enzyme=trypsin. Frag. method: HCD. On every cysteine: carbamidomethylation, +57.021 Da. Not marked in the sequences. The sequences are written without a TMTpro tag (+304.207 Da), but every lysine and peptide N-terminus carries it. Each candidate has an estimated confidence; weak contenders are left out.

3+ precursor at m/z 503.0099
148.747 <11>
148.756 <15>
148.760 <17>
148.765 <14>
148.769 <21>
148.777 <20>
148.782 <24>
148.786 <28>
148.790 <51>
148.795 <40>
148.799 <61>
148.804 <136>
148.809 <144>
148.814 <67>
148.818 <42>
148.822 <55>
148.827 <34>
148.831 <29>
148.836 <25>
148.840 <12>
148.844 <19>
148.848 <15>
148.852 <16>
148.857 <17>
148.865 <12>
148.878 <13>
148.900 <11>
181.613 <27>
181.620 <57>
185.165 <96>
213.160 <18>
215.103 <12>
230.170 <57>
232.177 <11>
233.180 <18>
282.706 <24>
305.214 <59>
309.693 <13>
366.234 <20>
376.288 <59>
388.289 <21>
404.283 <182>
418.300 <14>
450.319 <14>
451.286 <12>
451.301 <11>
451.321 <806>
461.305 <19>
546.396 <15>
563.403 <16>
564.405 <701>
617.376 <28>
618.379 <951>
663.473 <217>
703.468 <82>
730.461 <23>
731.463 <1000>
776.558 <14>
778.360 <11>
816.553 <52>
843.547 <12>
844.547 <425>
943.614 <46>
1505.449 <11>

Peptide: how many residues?
8 residues in total.

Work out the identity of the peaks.
y1 +K (451.321); y2 +I (564.405); y2++ (282.706); y3 +V (663.473); y4 +L (776.558); b1 +V (404.283); b3 +VD (618.379); b4 +L (731.463); b5 +L (844.547); b6 +V (943.614); y2-H2O (546.396); a1 (376.288); a4 (703.468); a5 (816.553); internal LV-CO (185.165); internal LV (213.160); internal VD (215.103); intact tag (305.214)

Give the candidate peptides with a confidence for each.
VVDLLVIK
Probability correct: 99%
Alternative assignments: none

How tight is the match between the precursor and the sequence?
The expected m/z is 503.0087, making the error +2.4 ppm.

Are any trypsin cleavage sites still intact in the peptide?
Zero missed sites.

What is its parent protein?
NADH dehydrogenase [ubiquinone] 1 alpha subcomplex subunit 6 (Ndufa6, Q9CQZ5), residues 81 to 88.